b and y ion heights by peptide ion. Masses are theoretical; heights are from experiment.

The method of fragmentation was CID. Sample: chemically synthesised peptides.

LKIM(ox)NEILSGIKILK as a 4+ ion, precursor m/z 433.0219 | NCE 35
147.113:17 (y1)
187.144:2 (y3++)
205.492:2 (y5+++)
242.186:9 (b2)
251.657:4 (b4++)
253.509:6 (y7+++)
260.197:27 (y2)
291.204:3 (y8+++)
307.734:3 (y5++)
308.678:26 (b5++)
328.899:8 (y9+++)
336.244:1 (y6++)
355.270:10 (b3)
371.913:1 (y10+++)
373.281:56 (y3)
379.760:5 (y7++)
409.927:8 (y11+++)
436.302:3 (y8++)
452.935:13 (b12+++)
458.939:5 (y12+++)
490.630:7 (b13+++)
496.634:33 (y13+++)
501.376:31 (y4)
502.306:13 (b4)
528.325:9 (b14+++)
539.332:100 (y14+++)
557.366:7 (y10++)
558.310:13 (b10++)
614.460:7 (y5)
616.349:16 (b5)
671.481:1 (y6)
678.900:17 (b12++)
687.905:1 (y12++)
735.442:36 (b13++)
744.447:14 (y13++)
745.391:7 (b6)
858.475:3 (b7)
871.598:2 (y8)
1115.613:3 (b10)

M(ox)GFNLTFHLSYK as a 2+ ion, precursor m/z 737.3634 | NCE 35
310.176:7 (y2)
352.133:17 (b3)
397.208:29 (y3)
466.175:10 (b4)
510.292:24 (y4)
561.801:5 (y9++)
579.260:22 (b5)
635.335:24 (y10++)
647.351:37 (y5)
663.846:10 (y11++)
664.311:5 (b11++)
680.307:7 (b6)
794.420:46 (y6)
827.376:7 (b7)
895.467:100 (y7)
964.435:17 (b8)
1008.551:37 (y8)
1077.519:29 (b9)
1122.594:59 (y9)
1164.551:15 (b10)
1269.663:5 (y10)
1326.684:5 (y11)
1327.614:12 (b11)

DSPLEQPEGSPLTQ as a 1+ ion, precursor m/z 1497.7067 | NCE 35
458.261:7 (y4)
545.293:2 (y5)
602.314:1 (y6)
670.304:5 (b6)
828.410:100 (y8)
896.400:6 (b8)
953.421:6 (b9)
956.468:17 (y9)
1040.453:71 (b10)
1085.511:7 (y10)
1137.506:1 (b11)
1250.590:19 (b12)
1295.648:53 (y12)
1351.638:40 (b13)
1382.680:4 (y13)

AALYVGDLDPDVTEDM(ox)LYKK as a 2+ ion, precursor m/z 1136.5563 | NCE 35
419.229:4 (b4)
438.271:2 (y3)
518.297:9 (b5)
575.319:2 (b6)
677.832:2 (y11++)
690.346:9 (b7)
698.391:7 (y5)
791.887:2 (y13++)
803.430:11 (b8)
813.417:4 (y6)
849.401:1 (y14++)
877.911:9 (y15++)
918.457:34 (b9)
927.445:8 (y16++)
942.460:2 (y7)
1008.977:7 (y17++)
1043.508:12 (y8)
1063.504:3 (b19++)
1065.519:6 (y18++)
1101.038:3 (y19++)
1142.576:4 (y9)
1229.605:5 (b12)
1257.603:2 (y10)
1330.652:1 (b13)
1354.656:100 (y11)
1459.695:1 (b14)
1469.683:18 (y12)
1574.722:4 (b15)
1582.767:14 (y13)
1697.794:3 (y14)
1754.815:14 (y15)
1853.884:3 (y16)
1997.905:1 (b18)

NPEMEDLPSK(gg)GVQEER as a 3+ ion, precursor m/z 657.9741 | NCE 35
212.103:3 (b2)
304.162:9 (y2)
330.669:2 (y5++)
341.146:10 (b3)
359.180:4 (y6++)
433.204:11 (y3)
472.186:6 (b4)
480.249:14 (y7++)
523.765:4 (y8++)
561.263:32 (y4)
572.291:100 (y9++)
601.229:20 (b5)
628.285:6 (b10++)
628.833:64 (y10++)
686.347:12 (y11++)
706.330:3 (b12++)
716.256:14 (b6)
717.353:41 (y6)
750.868:21 (y12++)
770.359:5 (b13++)
816.388:60 (y13++)
829.340:24 (b7)
834.880:5 (b14++)
880.910:26 (y14++)
899.402:4 (b15++)
926.392:4 (b8)
929.436:7 (y15++)
959.490:4 (y7)
1013.424:2 (b9)
1046.522:1 (y8)
1143.575:5 (y9)

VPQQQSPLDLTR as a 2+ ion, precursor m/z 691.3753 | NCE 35
276.167:3 (y2)
325.187:1 (b3)
389.251:15 (y3)
453.246:4 (b4)
465.256:3 (y8++)
504.278:6 (y4)
581.304:11 (b5)
593.315:4 (y10++)
617.362:7 (y5)
641.841:100 (y11++)
668.336:9 (b6)
714.414:30 (y6)
801.446:34 (y7)
878.473:2 (b8)
929.505:15 (y8)
993.500:10 (b9)
1057.564:17 (y9)
1106.584:2 (b10)
1185.622:8 (y10)

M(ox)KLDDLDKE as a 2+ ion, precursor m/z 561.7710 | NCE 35
276.155:37 (y2)
389.222:19 (b3)
391.182:13 (y3)
424.206:2 (y7++)
488.253:13 (y8++)
504.266:49 (y4)
619.276:49 (b5)
732.360:18 (b6)
734.320:26 (y6)
847.404:100 (y7)
975.499:12 (y8)

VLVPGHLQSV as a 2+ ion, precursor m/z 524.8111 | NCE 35
205.118:9 (y2)
213.160:39 (b2)
312.228:27 (b3)
333.177:3 (y3)
369.201:5 (y7++)
409.281:6 (b4)
418.735:27 (y8++)
422.756:11 (b8++)
446.261:1 (y4)
466.302:64 (b5)
475.277:17 (y9++)
603.361:1 (b6)
716.445:1 (b7)
737.394:100 (y7)
836.462:24 (y8)
844.504:9 (b8)
931.536:3 (b9)